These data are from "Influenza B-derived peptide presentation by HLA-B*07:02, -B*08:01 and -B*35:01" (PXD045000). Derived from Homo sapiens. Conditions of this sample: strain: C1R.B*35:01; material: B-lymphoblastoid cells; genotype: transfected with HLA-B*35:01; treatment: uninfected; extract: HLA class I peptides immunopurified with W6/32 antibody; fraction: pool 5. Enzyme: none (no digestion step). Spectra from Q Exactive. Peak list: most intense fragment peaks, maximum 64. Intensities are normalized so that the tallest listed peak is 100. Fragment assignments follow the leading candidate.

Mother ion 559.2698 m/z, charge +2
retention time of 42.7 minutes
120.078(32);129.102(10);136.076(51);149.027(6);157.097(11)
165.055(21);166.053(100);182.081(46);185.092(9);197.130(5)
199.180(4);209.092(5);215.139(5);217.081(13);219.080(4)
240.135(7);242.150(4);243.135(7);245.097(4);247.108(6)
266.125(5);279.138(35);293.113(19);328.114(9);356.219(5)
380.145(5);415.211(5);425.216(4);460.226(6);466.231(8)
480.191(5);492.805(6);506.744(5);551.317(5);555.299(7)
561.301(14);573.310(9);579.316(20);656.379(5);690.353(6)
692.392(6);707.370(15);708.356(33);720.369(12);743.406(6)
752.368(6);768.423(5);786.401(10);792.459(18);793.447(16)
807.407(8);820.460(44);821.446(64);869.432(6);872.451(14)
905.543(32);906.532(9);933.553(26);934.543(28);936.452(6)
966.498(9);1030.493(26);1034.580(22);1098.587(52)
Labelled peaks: y(1) 182.081; y(6) 786.401; y(8) 1030.493; b(2) 185.092; b(4) 460.226; b(5) 573.310; b(6) 720.369; b(7) 807.407; b(8) 936.452; y(2)-H2O 293.113; y(3)-H2O 380.145; y(8)-CH4SO 966.498; y(8)-H2O 2+ 506.744; b(5)-H2O 555.299; b(6)-CH4SO 656.379; b(7)-CH4SO 743.406; b(8)-CH4SO 872.451; a(2) 157.097; Imm-Y 136.076
Interpretation: SPM[Oxidation]KLFSEY, very high, 99%
Modified residues: oxidation on M3
Explained intensity: 26%
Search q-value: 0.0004
From protein: Haloacid dehalogenase-like hydrolase domain-containing 5 (HDHD5, Q9BXW7)
Taxon: Homo sapiens
Observed mass: 1116.525 Da
Order taken from the database: none